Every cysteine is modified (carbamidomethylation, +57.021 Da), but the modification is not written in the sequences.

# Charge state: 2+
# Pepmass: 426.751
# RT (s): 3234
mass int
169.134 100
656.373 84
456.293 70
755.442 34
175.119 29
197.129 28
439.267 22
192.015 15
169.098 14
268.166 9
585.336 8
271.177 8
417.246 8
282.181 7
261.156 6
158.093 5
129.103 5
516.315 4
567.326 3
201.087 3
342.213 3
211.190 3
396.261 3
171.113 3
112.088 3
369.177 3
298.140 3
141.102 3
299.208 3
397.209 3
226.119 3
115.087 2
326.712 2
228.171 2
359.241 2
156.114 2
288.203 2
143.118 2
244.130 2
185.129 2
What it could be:
- PVAEPALR: 99%
Mods: none; Elemental formula: C38H65N11O11; Monoisotopic mass: 851.4865 Da; Matched intensity: 88%; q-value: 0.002; From protein: Histone deacetylase 4 (HDAC4, P56524); Position in protein: 60-67; Taxon: Homo sapiens
Labelled peaks:
112.088 → Imm-R-NH3
141.102 → int(PA-CO)
143.118 → int(VA-CO)
158.093 → y1-NH3+
169.098 → int(PA)
169.134 → a2+
171.113 → int(VA)
175.119 → y1+
185.129 → int(AL)
197.129 → b2+
201.087 → int(AE)
268.166 → b3+
271.177 → y2-NH3+
282.181 → int(PAL)
288.203 → y2+
298.140 → int(AEP)
342.213 → y3-NH3+
359.241 → y3+
369.177 → int(AEPA)
397.209 → b4+
439.267 → y4-NH3+
456.293 → y4+
567.326 → y5-H2O+
585.336 → y5+
656.373 → y6+
755.442 → y7+

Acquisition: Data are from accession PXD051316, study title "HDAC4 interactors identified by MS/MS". In terms of species, the sample is from Homo sapiens. Experimental condition: strain: SK-LMS-1; material: cell lysate; genotype: HDAC4-GFP expression; treatment: HDAC4-GFP pull-down (GFP-Trap beads); extract: immunoprecipitate, in-gel trypsin digest; method: nano LC-MS/MS, Top20 data-dependent acquisition. Proteins were cut into peptides with trypsin. Fragmentation: HCD.